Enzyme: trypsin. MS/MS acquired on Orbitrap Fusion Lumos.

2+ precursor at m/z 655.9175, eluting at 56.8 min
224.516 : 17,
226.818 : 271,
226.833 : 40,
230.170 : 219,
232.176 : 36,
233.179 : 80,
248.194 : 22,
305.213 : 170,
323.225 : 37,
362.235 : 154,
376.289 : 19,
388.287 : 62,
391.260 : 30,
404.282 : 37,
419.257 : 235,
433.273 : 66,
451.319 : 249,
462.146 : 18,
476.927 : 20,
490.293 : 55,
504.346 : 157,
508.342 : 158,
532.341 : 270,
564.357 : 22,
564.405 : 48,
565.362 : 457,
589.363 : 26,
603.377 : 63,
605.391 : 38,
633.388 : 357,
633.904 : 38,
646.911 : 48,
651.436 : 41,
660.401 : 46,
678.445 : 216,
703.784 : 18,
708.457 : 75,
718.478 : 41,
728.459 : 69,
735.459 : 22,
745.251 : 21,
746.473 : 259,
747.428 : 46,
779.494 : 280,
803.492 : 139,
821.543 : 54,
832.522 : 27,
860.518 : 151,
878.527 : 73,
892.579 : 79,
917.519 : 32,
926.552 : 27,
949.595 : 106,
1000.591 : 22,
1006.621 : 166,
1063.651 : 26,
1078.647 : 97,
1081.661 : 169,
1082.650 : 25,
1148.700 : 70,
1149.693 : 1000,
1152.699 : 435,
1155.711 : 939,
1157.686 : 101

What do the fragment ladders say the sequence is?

The 2+ precursor at m/z 655.9175 corresponds to a neutral mass of 1309.820 Da.

y series read C-terminus first; origin at water plus a proton (19.018):
y1 451.319: +432.301 = K(+304.21)
y2 508.342: +57.023 = G
y3 565.362: +57.020 = G
y4 678.445: +113.083 = L/I
y5 779.494: +101.049 = T
y6 892.579: +113.085 = L/I
y7 949.595: +57.016 = G
Spacing between the final y ion and MH+: 361.23 = G with the terminal +304.21

From the N-terminus, the b series, with one proton (1.007) as its origin:
b1 362.235: +361.228 = G with the terminal +304.21
b2 419.257: +57.022 = G
b3 532.341: +113.084 = L/I
b4 633.388: +101.047 = T
b5 746.473: +113.085 = L/I
b6 803.492: +57.019 = G
b7 860.518: +57.026 = G
From the last b ion to the whole peptide (MH+, less water): 432.30 = K(+304.21)

The sequence assigned to this spectrum is (tmtpro)-GGITLGGK(tmtpro), and its computed mass is 1309.821 Da. The steps do not tell L from I, so the letters chosen there are not shown by the ladders.

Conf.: almost certain
Labelled peaks: 451.319 y1, 508.342 y2, 565.362 y3, 678.445 y4, 779.494 y5, 892.579 y6, 949.595 y7, 362.235 b1, 419.257 b2, 532.341 b3, 633.388 b4, 746.473 b5, 803.492 b6, 860.518 b7, 728.459 b5-H2O, 391.260 a2, 504.346 a3, 605.391 a4, 718.478 a5, 832.522 a7, 646.911 p-H2O++, 305.213 cleaved tag